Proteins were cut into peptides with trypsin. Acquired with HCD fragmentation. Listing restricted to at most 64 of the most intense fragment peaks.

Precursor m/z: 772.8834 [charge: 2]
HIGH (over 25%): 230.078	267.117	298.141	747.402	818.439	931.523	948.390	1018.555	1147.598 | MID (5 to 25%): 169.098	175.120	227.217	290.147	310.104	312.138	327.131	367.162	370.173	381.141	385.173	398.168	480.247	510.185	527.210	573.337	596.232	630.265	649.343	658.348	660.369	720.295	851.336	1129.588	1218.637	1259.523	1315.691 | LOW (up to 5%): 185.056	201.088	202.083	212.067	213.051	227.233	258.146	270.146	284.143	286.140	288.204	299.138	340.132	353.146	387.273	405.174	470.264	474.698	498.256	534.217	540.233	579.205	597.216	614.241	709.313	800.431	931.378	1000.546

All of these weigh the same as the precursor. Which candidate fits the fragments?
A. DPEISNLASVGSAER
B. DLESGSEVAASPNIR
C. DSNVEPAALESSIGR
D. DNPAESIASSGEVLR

D, which is DNPAESIASSGEVLR.

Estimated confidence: 0.99
Peaks accounted for: {"169.10": "internal PA", "175.12": "y_1", "201.09": "internal AE", "202.08": "a_2", "212.07": "b_2-H2O", "213.05": "b_2-NH3", "230.08": "b_2", "286.14": "internal GEV", "288.20": "y_2", "298.14": "internal PAE", "299.14": "a_3", "310.10": "b_3-NH3", "327.13": "b_3", "370.17": "a_4", "381.14": "b_4-NH3", "385.17": "internal PAES", "387.27": "y_3", "398.17": "b_4", "498.26": "internal PAESI", "510.19": "b_5-NH3", "527.21": "b_5", "573.34": "y_5", "596.23": "b_6-H2O", "597.22": "b_6-NH3", "614.24": "b_6", "649.34": "y_13-H2O++", "658.35": "y_13++", "660.37": "y_6", "709.31": "b_7-H2O", "747.40": "y_7", "800.43": "y_8-H2O", "818.44": "y_8", "931.52": "y_9", "1000.55": "y_10-H2O", "1018.56": "y_10", "1129.59": "y_11-H2O", "1147.60": "y_11", "1218.64": "y_12", "1315.69": "y_13"}